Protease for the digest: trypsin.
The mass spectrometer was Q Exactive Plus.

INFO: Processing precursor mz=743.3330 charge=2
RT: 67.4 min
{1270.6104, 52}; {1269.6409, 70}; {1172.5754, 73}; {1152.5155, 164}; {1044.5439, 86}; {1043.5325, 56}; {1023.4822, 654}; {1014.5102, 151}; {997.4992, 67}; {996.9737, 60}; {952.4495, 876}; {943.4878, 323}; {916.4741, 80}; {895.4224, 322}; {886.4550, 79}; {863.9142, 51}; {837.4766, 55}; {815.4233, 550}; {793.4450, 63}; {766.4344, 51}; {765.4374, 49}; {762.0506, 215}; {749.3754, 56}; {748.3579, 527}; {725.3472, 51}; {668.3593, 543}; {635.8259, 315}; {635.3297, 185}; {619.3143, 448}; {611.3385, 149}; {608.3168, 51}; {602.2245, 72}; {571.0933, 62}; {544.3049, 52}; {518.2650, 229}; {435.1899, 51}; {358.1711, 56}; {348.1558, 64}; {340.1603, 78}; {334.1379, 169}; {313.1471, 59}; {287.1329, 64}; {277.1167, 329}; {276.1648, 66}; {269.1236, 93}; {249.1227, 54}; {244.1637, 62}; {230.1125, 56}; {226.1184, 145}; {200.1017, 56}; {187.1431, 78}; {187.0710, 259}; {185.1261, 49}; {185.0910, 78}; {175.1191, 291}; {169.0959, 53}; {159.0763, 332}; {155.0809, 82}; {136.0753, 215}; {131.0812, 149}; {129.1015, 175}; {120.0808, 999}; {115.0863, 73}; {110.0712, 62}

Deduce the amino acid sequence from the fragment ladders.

With m/z 743.3330 and charge 2+, the precursor has a neutral mass of 1484.651 Da.

In the y series, reading runs from the C-terminus and begins at water plus a proton (19.018):
y1 175.1191: +156.1013 = R
y2 276.1648: +101.0457 = T
y? 518.2650: +242.1002 = a mass that would fit N + Q
y? 619.3143: +101.0493 = T
y? 748.3579: +129.0436 = E
y? 895.4224: +147.0645 = F
y? 952.4495: +57.0271 = G
y? 1023.4822: +71.0327 = A
y? 1152.5155: +129.0333 = E
Difference between MH+ and the last y ion: 333.14 = a mass that would fit F + W

b series read N-terminus first; origin at a proton (1.007):
b? 187.0710: +186.0637 = a mass that would fit W, or A + D, or E + G
b? 334.1379: +147.0669 = F

Combined: [186.0637 Da]FEAGFET[242.1002 Da]TR. These steps give only the mass of each gap.

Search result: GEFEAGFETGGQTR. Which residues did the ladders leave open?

Gap 186.0637 -> GE (186.064)
Gap 242.1002 -> GGQ (242.102)
Total: 1484.653 Da calculated, 1484.651 Da from the precursor.

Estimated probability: 0.99
Peak labels:
120.0808 imm. F
159.0763 a2
175.1191 y1
187.0710 b2
230.1125 QT internal
249.1227 EF-CO internal
269.1236 GQT-H2O internal
276.1648 y2
277.1167 EF internal
287.1329 GQT internal
334.1379 b3
348.1558 FEA internal
518.2650 y5
619.3143 y6
748.3579 y7
895.4224 y8
952.4495 y9
1023.4822 y10
1152.5155 y11